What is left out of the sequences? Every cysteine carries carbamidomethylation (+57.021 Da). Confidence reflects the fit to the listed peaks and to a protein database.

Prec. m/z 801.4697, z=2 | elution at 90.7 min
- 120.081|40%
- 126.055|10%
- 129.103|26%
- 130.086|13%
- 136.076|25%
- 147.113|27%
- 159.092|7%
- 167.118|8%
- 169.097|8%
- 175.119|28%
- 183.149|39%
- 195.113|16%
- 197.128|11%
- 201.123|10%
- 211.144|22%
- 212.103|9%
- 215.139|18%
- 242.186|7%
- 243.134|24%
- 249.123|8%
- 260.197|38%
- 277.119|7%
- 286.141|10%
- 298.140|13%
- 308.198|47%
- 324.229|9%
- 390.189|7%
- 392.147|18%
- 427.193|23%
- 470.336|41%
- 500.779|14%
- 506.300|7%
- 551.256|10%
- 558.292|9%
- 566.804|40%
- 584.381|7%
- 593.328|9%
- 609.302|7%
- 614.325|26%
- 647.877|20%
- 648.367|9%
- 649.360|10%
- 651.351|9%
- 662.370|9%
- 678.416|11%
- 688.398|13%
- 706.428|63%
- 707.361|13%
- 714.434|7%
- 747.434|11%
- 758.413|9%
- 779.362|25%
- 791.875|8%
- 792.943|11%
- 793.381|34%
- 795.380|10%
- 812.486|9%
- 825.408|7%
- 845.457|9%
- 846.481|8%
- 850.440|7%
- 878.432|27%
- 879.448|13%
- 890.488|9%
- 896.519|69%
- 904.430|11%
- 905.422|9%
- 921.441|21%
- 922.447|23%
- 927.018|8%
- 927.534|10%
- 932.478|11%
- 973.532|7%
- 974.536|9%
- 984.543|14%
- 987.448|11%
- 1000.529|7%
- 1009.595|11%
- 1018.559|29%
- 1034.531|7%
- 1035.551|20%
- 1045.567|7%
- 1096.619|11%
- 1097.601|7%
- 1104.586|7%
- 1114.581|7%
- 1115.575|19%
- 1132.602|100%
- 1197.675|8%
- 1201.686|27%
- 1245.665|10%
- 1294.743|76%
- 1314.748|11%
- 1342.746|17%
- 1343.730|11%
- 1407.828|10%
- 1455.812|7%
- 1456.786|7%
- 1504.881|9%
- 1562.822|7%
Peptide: PPLPTSLPSQNPILK (confident, 99%)
Chemical formula: C74H124N18O21 | Calculated mass: 1600.9188 Da | Share of listed intensity explained: 43% | Bond coverage: 12 of 14 | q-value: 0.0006 | Protein match: Serrate RNA effector molecule homolog (SRRT, Q9BXP5) | Location: 545-559 | Measured neutral mass: 1600.925 Da | Order not shown by the fragments: P8-S9, P12-I13
Peak annotations: b11 = 1132.602; y12 = 1294.743; y8 = 896.519; b3 = 308.198; y4 = 470.336; y2 = 260.197; b10 = 1018.559; y1 = 147.113; y1-H2O = 129.103; internal-PSQN = 427.193; y12^2+ = 647.877; b11-NH3 = 1115.575; b13 = 1342.746; b2 = 195.113; b7-H2O = 688.398; y1-NH3 = 130.086; y10 = 1096.619; y9 = 1009.595; a13 = 1314.748; p-NH3^2+ = 792.943; internal-PTS = 286.141; y13 = 1407.828; b9 = 890.488; y14 = 1504.881; internal-PIL = 324.229; b6 = 593.328; a2 = 167.118; y11 = 1197.675; b5 = 506.300; b10-H2O = 1000.529; b14 = 1455.812; y5 = 584.381; y2-H2O = 242.186; b11-H2O = 1114.581

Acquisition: This one is from Homo sapiens. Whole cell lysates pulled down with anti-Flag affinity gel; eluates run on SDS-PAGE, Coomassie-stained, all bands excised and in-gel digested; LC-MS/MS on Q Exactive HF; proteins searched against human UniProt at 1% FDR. Protein cleavage by trypsin. Instrument: Q Exactive HF; fragmentation: HCD.